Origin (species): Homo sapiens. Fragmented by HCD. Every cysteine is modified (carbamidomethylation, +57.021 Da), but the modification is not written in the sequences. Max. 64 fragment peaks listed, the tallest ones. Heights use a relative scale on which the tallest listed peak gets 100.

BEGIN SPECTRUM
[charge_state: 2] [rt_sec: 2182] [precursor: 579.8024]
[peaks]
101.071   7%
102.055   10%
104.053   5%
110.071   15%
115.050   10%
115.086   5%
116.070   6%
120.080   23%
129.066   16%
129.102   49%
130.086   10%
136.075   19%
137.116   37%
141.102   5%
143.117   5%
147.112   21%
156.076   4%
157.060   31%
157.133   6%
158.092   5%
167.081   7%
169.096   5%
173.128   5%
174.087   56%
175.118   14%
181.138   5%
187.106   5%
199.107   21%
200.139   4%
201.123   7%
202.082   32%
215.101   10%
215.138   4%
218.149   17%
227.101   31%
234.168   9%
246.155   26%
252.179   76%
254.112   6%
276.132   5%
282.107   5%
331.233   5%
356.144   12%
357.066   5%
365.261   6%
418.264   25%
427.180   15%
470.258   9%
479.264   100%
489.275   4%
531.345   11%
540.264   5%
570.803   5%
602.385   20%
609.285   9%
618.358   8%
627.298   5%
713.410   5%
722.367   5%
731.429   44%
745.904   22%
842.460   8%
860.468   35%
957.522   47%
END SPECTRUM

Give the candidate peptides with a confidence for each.
NSPEEAISLAK
Confidence: firm
Also possible: none in contention

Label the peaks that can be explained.
102.055 -> imm. E; 129.102 -> y1-H2O+; 130.086 -> y1-NH3+; 147.112 -> y1+; 174.087 -> a2+; 199.107 -> int PE-CO; 200.139 -> y2-H2O+; 201.123 -> y2-NH3+; 202.082 -> b2+; 218.149 -> y2+; 227.101 -> int PE; 282.107 -> b3-NH3+; 331.233 -> y3+; 356.144 -> int PEE; 418.264 -> y4+; 427.180 -> int PEEA; 470.258 -> y9-H2O++; 479.264 -> y9++; 531.345 -> y5+; 540.264 -> int PEEAI; 602.385 -> y6+; 627.298 -> int PEEAIS; 713.410 -> y7-H2O+; 731.429 -> y7+; 842.460 -> y8-H2O+; 860.468 -> y8+; 957.522 -> y9+

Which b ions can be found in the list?
b2.